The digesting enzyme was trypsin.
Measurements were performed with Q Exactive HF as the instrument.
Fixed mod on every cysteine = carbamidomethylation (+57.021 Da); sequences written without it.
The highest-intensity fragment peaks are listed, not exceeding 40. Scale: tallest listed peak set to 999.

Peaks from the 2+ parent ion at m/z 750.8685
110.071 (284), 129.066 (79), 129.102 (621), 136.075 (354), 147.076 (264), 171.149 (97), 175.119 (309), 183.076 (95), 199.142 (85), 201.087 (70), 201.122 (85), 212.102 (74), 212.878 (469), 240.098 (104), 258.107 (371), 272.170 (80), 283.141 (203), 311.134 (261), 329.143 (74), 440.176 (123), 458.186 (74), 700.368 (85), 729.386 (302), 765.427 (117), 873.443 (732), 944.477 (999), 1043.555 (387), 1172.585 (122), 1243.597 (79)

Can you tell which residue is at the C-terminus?
Arginine, symbol R.

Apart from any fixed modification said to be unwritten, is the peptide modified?
No.

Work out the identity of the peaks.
{"944.477": "y10", "873.443": "y9", "1043.555": "y11", "258.107": "b3", "175.119": "y1", "729.386": "y7", "311.134": "b4-H2O", "440.176": "b5-H2O", "1172.585": "y12", "240.098": "b3-H2O", "183.076": "b2-H2O", "129.066": "internal AG", "329.143": "b4", "458.186": "b5", "201.087": "b2"}

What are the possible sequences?
#1 EAGAEVAGSPAEVASR 99%

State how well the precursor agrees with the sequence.
Since the calculated m/z is 750.8681, the error works out to +0.6 ppm.

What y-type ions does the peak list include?
y1, y7, y9, y10, y11 and y12.